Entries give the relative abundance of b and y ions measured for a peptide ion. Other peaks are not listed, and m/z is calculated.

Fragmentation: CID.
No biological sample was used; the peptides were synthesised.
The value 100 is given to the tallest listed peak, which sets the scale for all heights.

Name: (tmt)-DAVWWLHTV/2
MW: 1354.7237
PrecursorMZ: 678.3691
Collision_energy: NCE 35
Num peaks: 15
345.197 4 b1
356.193 15 y3
416.234 3 b2
469.277 4 y4
470.756 1 y7++
515.303 13 b3
569.306 97 b7++
619.830 88 b8++
655.356 9 y5
701.382 18 b4
841.436 4 y6
887.461 40 b5
1000.545 100 b6
1011.541 2 y8
1137.604 3 b7

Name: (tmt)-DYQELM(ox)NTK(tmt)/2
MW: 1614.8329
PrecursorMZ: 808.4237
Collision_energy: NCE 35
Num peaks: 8
345.197 33 b1
376.276 33 y1
591.366 33 y3
636.319 67 b3
765.362 100 b4
851.486 33 y5
878.446 67 b5
1271.650 33 y8

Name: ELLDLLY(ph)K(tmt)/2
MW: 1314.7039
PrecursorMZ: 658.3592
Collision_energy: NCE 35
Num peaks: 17
243.134 22 b2
356.218 4 b3
376.276 64 y1
423.240 9 y4++
471.245 9 b4
480.754 11 y5++
537.296 16 y6++
584.329 20 b5
593.838 22 y7++
619.305 100 y2
697.413 13 b6
732.389 35 y3
845.474 13 y4
940.443 24 b7
960.500 8 y5
1073.584 12 y6
1186.669 4 y7

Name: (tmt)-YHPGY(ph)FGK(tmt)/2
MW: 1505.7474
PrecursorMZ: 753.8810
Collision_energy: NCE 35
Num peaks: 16
376.276 9 y1
393.234 39 b1
433.297 6 y2
489.238 7 y6++
530.292 91 b2
557.768 6 y7++
580.366 8 y3
627.345 4 b3
684.367 2 b4
823.395 4 y4
880.417 40 y5
927.396 4 b5
977.469 100 y6
1074.465 2 b6
1114.528 13 y7
1131.486 7 b7